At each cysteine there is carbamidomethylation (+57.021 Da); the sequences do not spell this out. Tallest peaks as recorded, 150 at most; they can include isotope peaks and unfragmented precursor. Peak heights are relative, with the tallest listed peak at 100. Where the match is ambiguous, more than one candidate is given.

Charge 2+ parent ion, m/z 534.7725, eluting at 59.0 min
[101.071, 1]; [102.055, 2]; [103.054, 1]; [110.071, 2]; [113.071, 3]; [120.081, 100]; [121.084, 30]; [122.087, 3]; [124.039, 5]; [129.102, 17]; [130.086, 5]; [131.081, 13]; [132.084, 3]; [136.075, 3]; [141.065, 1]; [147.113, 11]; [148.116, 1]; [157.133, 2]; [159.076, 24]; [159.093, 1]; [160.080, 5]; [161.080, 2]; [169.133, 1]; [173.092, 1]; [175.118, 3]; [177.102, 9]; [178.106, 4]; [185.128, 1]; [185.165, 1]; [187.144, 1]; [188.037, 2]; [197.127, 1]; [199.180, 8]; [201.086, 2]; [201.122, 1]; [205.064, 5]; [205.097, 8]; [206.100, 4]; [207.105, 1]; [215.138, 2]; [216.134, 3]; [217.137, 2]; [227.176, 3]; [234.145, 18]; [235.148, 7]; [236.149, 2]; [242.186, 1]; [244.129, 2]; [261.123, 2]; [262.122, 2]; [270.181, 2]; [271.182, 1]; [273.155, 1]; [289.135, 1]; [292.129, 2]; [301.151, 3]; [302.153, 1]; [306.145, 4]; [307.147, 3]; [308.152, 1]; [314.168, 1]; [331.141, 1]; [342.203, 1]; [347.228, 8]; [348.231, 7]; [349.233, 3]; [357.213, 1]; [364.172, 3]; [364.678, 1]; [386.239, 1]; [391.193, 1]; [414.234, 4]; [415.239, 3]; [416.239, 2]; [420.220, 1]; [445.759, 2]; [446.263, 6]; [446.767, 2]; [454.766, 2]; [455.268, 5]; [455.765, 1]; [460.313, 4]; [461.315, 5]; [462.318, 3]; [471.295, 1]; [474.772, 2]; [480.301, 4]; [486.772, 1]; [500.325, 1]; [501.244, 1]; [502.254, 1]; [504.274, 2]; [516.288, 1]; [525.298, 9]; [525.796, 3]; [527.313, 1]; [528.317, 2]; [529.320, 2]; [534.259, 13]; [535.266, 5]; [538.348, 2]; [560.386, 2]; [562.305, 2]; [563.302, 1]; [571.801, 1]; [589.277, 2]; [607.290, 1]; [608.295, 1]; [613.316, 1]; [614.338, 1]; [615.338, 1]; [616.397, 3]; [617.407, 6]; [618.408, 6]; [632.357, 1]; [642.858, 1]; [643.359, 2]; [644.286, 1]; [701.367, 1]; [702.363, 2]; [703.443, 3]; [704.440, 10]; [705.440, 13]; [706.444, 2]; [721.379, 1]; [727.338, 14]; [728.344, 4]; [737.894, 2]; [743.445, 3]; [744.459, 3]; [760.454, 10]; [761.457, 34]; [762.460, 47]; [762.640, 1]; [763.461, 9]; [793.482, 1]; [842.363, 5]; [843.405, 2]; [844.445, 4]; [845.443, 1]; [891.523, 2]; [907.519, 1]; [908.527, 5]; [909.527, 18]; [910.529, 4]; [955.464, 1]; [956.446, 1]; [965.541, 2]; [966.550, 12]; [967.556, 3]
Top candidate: LLDPEYYR (probable, 90%)
PTMs: none
Elemental formula: C50H73N11O15
Calculated mass: 1067.5288 Da
Share of listed intensity explained: 7%
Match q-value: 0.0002
Neutral mass: 1067.530 Da
Order not shown by the fragments: P4-E5
Annotation: y_1 (175.12) | y_3 (501.24) | y_5 (727.34) | y_5(2+) (364.17) | y_6 (842.36) | y_7 (955.46) | b_2 (227.18) | b_3 (342.20) | a_2 (199.18) | E immonium (102.06) | Y immonium (136.08) | y_5+i (728.34)
Probably co-isolated: TGFGSGVIISK (2+), giving y_1 (147.11) | b_2 (159.08) | y_2 (234.15) | b_3 (306.15) | y_3 (347.23) | y_4 (460.31) | y_6 (616.40) | y_8 (760.45) | y_9 (907.52)

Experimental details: Proteolytic enzyme: trypsin. Mass spectrometer: Orbitrap Exploris 480. Fragmentation method: HCD.